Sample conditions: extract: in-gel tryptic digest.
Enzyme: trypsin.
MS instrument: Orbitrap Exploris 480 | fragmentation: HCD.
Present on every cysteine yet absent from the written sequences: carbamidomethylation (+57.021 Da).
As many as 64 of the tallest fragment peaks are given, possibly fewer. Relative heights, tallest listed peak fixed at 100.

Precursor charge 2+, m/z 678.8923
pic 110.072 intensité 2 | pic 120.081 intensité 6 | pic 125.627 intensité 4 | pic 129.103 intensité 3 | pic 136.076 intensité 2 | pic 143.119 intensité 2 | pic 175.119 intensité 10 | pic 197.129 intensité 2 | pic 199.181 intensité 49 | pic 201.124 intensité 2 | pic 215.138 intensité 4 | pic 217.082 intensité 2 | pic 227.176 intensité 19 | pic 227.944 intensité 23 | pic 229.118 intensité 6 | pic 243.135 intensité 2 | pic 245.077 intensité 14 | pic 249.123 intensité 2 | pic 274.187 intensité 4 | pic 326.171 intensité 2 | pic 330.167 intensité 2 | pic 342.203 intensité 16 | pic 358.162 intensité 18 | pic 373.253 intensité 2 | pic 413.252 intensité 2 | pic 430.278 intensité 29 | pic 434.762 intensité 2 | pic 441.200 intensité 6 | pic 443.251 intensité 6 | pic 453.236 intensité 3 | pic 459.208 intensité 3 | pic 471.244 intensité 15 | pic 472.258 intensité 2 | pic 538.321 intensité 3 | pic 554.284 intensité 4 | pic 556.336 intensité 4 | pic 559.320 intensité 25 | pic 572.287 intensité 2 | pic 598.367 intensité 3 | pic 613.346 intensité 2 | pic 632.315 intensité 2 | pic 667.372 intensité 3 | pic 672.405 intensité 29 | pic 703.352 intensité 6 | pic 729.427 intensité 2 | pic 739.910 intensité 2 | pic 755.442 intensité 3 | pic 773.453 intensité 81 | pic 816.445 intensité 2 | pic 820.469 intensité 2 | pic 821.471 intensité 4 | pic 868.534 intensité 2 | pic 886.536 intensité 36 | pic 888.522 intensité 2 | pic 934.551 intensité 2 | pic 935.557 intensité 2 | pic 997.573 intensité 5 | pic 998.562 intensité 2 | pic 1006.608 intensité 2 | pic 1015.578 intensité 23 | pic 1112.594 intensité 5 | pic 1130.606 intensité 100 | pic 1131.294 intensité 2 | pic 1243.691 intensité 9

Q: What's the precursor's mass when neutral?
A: 1355.770 Da, calculated as (m/z − 1.00728) × 2.

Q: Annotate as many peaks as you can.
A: y1 +R at 175.119 | y2 +V at 274.187 | y3 +V at 373.253 | y4 +G at 430.278 | y5 +E at 559.320 | y6 +L at 672.405 | y7 +T at 773.453 | y8 +L at 886.536 | y9 +E at 1015.578 | y10 +D at 1130.606 | y11 +L at 1243.691 | b2 +LL at 227.176 | b3 +D at 342.203 | b4 +E at 471.244 | y4-NH3 at 413.252 | y7-H2O at 755.442 | y8-H2O at 868.534 | y8-H2O++ at 434.762 | y9-H2O at 997.573 | y10-H2O at 1112.594 | y11-H2O++ at 613.346 | b4-H2O at 453.236 | b6-H2O at 667.372 | a2 at 199.181 | a4 at 443.251 | int LT-H2O at 197.129 | int LD-CO at 201.124 | int LT at 215.138 | int DE-CO at 217.082 | int LD at 229.118 | int EL at 243.135 | int DE at 245.077 | int LDE at 358.162 | int DELT at 459.208

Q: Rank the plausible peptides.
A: LLDELTLEGVVR
Conf.: 99%
Next best: -

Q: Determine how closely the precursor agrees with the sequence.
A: The calculated m/z equals 678.8903; accordingly, the error equals +3.0 ppm.

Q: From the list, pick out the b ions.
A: b2, b3 and b4.

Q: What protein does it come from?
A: NAD-dependent protein deacetylase sirtuin-2 (Sirt2, A0AAX6RH43, Heterocephalus glaber), residues 207 to 218 (other genes whose proteins hold it: 1).